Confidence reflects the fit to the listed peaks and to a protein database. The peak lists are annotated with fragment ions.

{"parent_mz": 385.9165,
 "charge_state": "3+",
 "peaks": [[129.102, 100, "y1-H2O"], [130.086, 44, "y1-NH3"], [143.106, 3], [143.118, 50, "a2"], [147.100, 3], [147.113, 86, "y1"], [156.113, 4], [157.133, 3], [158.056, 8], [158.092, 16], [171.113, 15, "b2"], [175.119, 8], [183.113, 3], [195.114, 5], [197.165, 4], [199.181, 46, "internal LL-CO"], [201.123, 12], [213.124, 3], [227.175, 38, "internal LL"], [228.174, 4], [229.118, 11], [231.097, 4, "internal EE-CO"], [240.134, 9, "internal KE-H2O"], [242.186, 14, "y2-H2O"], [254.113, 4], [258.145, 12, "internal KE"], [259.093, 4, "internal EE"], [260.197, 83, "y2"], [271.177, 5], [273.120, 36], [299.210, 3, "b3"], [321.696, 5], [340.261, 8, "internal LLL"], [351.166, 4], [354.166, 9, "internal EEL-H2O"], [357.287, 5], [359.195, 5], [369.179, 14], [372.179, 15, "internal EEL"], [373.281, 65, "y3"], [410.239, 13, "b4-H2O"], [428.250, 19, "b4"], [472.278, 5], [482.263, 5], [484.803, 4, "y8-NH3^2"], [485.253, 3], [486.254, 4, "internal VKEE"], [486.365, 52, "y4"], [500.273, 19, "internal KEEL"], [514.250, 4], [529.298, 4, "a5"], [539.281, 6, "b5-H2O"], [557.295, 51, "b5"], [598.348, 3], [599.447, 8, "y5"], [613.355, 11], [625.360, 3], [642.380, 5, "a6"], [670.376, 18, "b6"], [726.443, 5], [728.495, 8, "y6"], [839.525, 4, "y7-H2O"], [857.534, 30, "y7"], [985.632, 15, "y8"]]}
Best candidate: AVKEELLLLK, 99%
Calculated monoisotopic mass: 1154.7275 Da
Bond coverage: 8 of 9
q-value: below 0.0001
Residues the ladder does not order: A1-V2

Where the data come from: The study's record names Spodoptera frugiperda and Trichoplusia ni. Sample conditions: strain: High Five; material: cells; extract: tryptic peptides, high pH reversed-phase prefractionated; method: MaxQuant Andromeda peak list, HCD FTMS. Proteolysis was carried out with trypsin. Fragment peaks have been charge-reduced to 1+ wherever their charge could be determined.